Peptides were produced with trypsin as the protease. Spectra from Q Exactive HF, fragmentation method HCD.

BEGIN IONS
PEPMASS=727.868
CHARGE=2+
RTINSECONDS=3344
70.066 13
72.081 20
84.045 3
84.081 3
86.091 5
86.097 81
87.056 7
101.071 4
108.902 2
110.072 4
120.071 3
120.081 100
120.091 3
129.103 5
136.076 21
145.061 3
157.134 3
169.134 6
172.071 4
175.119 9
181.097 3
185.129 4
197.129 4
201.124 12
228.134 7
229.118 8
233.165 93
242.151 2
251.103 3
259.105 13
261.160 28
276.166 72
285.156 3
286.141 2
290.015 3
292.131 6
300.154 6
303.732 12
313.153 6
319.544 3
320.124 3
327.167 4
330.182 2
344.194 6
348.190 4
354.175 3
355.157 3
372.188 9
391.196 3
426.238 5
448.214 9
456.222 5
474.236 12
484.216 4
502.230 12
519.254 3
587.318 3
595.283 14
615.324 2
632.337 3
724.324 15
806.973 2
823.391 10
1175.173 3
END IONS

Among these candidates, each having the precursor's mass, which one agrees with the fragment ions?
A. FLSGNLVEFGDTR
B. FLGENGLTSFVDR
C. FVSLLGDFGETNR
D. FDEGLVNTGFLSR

Option A.

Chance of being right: 0.99
Ions assigned: 175.119: y1, 276.166: y2, 391.196: y3, 448.214: y4, 595.283: y5, 724.324: y6, 823.391: y7, 261.160: b2, 348.190: b3, 519.254: b5, 632.337: b6, 330.182: b3-18, 502.230: b5-17, 233.165: a2, 145.061: int SG, 172.071: int GN, 201.124: int LS, 228.134: int NL, 229.118: int VE, 259.105: int SGN, 285.156: int GNL, 320.124: int FGD, 372.188: int LSGN, 72.081: immonium V, 84.045: immonium E-18, 86.097: immonium L/I, 87.056: immonium N, 120.081: immonium F